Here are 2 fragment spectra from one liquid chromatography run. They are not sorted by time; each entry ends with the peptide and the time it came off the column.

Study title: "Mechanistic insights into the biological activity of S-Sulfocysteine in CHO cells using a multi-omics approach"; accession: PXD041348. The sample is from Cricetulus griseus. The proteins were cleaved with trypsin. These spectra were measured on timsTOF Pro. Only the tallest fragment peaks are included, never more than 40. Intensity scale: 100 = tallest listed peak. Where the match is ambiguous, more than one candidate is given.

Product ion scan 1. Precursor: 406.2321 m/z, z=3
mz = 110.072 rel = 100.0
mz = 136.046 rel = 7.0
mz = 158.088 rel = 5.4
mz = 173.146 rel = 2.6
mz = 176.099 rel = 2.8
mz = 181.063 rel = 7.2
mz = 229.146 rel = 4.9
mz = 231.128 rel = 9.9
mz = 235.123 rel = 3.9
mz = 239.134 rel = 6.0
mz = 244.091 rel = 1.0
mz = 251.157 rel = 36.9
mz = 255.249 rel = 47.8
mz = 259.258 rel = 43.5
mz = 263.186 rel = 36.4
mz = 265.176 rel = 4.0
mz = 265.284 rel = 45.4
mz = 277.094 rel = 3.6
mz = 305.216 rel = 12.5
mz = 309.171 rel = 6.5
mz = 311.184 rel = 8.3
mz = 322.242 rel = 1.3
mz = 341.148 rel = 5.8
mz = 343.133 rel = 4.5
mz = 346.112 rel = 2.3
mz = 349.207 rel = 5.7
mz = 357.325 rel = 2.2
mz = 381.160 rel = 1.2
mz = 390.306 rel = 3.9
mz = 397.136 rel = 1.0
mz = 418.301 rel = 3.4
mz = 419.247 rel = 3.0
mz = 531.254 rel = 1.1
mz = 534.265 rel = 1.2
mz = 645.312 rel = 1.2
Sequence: [TMTpro]-IHQDMIR (confidence 90%)
Peak assignments: Imm-H = 110.072; cleaved tag = 305.216; a1 = 390.306; b1 = 418.301; y3 = 419.247; y4 = 534.265; y5-NH3 = 645.312
tR = 55.3 min

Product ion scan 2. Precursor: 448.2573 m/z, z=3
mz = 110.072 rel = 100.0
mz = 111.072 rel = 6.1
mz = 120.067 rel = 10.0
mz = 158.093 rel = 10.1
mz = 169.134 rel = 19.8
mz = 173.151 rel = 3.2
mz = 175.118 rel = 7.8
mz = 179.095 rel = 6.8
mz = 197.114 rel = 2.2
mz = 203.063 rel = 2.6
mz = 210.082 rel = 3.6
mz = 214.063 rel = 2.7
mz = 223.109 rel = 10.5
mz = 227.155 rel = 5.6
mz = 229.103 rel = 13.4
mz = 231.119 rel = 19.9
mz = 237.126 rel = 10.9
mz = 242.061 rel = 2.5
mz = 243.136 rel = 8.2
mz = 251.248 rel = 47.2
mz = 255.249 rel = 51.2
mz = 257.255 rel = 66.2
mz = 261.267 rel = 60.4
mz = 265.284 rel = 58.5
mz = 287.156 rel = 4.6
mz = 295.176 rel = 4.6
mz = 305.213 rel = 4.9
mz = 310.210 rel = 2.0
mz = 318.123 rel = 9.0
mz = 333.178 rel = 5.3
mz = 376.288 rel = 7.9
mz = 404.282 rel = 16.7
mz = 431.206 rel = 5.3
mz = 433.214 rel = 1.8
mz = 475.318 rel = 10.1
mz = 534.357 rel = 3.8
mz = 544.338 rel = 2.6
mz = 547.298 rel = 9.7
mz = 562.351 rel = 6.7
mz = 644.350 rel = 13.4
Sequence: [TMTpro]-VASHPVLC[Carbamidomethyl]R (confidence 99%)
Peak assignments: Imm-H = 110.072; b1 = 404.282; y5 = 644.350; b2 = 475.318; y1-NH3 = 158.093; y4 = 547.298; y2-NH3 = 318.123; a1 = 376.288; y1 = 175.118; b3 = 562.351; y3-NH3 = 431.206; cleaved tag = 305.213; a3 = 534.357; b3-H2O = 544.338; internal-PVL = 310.210
tR = 50.4 min